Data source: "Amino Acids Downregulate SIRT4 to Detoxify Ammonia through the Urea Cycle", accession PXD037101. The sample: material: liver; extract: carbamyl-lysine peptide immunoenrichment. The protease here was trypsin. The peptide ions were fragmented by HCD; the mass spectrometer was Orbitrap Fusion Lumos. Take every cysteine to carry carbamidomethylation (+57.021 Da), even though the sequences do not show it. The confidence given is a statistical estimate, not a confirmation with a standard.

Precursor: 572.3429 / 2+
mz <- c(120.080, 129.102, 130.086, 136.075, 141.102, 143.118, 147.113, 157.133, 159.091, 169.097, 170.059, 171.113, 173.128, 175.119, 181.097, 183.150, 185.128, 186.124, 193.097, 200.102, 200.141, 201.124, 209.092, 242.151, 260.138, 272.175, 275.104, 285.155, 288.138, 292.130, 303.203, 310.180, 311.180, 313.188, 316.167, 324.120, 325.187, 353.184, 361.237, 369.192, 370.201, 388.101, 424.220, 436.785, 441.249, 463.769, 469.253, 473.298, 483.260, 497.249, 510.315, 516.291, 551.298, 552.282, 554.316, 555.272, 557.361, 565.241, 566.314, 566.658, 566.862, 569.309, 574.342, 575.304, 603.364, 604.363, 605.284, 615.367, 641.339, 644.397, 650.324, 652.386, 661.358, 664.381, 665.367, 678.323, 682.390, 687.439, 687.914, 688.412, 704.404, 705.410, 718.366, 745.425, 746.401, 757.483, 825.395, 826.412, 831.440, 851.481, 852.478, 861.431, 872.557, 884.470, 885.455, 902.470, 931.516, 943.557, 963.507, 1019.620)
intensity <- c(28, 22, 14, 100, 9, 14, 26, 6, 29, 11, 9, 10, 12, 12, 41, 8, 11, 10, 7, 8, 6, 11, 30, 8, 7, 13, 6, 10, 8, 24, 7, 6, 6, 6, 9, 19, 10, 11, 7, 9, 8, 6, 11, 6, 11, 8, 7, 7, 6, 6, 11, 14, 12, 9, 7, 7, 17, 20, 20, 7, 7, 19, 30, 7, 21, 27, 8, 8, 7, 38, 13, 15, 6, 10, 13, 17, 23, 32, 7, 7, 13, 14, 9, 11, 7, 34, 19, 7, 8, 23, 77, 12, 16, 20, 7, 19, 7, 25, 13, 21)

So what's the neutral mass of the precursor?
The neutral mass is 1142.671 Da, from (m/z − 1.00728) × 2.

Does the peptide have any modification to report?
No, there is none to report.

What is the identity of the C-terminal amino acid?
Lysine, symbol K.

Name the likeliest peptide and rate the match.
{"VTWISPVTLK": "99%"}

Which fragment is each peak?
y1-H2O 129.102
y1-NH3 130.086
y1 147.113
W immonium 159.091
a2 173.128
b2 201.124
b3-H2O 369.192
y8-NH3++ 463.769
y5 557.361
b5-H2O 569.309
y6 644.397
y7 757.483
b8 884.470
y8 943.557

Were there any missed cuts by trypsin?
None.